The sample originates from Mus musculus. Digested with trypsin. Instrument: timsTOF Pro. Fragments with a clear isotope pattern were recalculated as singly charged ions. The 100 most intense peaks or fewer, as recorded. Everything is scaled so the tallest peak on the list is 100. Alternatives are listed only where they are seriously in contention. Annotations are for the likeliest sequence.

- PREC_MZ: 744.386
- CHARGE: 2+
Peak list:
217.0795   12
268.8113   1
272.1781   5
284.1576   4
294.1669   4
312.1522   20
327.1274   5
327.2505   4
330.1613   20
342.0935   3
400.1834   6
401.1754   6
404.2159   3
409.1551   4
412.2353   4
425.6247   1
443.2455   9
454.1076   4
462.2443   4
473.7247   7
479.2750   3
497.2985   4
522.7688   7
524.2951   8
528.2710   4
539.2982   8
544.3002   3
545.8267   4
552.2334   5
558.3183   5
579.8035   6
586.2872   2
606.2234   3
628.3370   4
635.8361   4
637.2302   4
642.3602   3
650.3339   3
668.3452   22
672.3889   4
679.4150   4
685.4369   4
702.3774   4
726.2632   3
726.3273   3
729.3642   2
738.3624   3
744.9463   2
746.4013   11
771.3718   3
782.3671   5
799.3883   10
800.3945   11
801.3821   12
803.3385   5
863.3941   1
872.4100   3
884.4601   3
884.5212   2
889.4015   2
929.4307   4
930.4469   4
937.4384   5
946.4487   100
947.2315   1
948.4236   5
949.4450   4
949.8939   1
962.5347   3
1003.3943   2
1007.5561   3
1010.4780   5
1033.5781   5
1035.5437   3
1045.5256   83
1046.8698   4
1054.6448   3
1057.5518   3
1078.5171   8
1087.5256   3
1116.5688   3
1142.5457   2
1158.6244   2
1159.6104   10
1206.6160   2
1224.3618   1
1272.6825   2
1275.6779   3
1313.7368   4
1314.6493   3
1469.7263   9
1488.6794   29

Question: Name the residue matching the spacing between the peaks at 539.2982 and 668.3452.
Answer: The residue matching the gap of 129.0470 is glutamate (E), residue mass 129.0426.

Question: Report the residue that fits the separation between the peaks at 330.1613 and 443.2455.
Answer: A gap of 113.0842 fits leucine or isoleucine (L/I), residue mass 113.0841.

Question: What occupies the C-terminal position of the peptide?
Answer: Arginine (R).

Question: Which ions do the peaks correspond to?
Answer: b2+ = 217.0795, y2-H2O+ = 294.1669, b3-H2O+ = 312.1522, b3+ = 330.1613, b4+ = 443.2455, y7++ = 473.7247, b5-H2O+ = 524.2951, y4+ = 539.2982, y9++ = 579.8035, y5-H2O+ = 650.3339, y5+ = 668.3452, y6-NH3+ = 782.3671, y6+ = 799.3883, y7-NH3+ = 929.4307, y7+ = 946.4487, b8+ = 949.4450, y8+ = 1045.5256, y9+ = 1158.6244

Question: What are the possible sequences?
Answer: ESLIVFMEQVHR (confidence 0.99)

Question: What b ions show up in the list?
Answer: b2, b3, b4 and b8.

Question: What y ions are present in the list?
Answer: y4, y5, y6, y7, y8 and y9.

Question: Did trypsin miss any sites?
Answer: Missed sites: 0.

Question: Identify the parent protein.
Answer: Inactive carboxypeptidase-like protein X2 (Cpxm2, Q9D2L5), residues 639 to 650.